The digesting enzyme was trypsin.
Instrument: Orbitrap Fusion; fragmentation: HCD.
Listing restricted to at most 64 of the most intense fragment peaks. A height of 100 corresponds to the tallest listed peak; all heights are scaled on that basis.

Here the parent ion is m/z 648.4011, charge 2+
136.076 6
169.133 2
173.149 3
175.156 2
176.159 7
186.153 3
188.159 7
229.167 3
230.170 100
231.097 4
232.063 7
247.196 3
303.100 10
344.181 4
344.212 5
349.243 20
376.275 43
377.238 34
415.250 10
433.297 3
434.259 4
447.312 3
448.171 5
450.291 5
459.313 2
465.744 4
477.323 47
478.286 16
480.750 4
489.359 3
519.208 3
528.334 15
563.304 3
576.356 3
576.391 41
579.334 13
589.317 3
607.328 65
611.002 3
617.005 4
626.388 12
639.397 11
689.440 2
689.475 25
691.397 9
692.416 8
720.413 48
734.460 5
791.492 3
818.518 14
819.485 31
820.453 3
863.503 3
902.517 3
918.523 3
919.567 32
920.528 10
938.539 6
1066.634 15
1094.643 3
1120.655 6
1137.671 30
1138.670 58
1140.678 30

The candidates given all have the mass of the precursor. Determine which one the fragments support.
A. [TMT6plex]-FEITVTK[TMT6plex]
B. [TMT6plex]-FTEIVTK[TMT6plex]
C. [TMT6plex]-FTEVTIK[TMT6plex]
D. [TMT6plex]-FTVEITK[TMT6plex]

B, i.e. [TMT6plex]-FTEIVTK[TMT6plex].

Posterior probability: 0.99
Peak annotations: y1 = 376.275, y2 = 477.323, y3 = 576.391, y4 = 689.475, y5 = 818.518, y6 = 919.567, b1 = 377.238, b2 = 478.286, b3 = 607.328, b4 = 720.413, b5 = 819.485, b6 = 920.528, y2-H2O = 459.313, b3-H2O = 589.317, b6-H2O = 902.517, a1 = 349.243, a2 = 450.291, a3 = 579.334, a4 = 692.416, p-H2O(2+) = 639.397, internal-TE = 231.097, internal-TEI = 344.181, whole tag = 230.170